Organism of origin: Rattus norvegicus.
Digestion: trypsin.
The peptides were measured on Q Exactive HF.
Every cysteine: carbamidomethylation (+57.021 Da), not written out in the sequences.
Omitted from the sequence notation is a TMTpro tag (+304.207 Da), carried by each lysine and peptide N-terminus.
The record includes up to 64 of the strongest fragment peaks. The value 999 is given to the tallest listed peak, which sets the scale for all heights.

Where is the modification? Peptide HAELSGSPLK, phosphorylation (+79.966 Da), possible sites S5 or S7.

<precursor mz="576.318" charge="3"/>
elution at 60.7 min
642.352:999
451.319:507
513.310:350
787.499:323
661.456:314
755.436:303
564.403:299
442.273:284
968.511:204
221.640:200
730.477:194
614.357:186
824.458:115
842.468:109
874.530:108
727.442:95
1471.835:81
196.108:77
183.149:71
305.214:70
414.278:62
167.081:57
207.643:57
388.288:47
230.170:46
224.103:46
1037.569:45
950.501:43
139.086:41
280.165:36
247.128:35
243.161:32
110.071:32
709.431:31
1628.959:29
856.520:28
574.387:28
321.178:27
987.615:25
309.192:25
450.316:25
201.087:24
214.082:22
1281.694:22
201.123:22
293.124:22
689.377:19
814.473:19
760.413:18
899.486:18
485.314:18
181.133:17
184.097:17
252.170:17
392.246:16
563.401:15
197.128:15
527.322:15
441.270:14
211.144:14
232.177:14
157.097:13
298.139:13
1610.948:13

S7 accounts for b5 at 842.468 and b6 at 899.486, which S5 cannot do. The site is S7, that is, HAELSGS[Phospho]PLK.

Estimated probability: 0.99
Fragment ions:
y1 451.319
y2 564.403
y3 661.456
b1 442.273
b1^2+ 221.640
b2 513.310
b3 642.352
b4 755.436
b5 842.468
b6 899.486
y4-H3PO4 730.477
y5-H3PO4 787.499
y6-H3PO4 874.530
y7-H3PO4 987.615
b5-H2O 824.458
b7-H3PO4 968.511
a1 414.278
a2 485.314
a3 614.357
a4 727.442
a5 814.473
int PL-CO 183.149
int AE 201.087
int LS 201.123
int PL 211.144
Imm-H 110.071
whole tag 305.214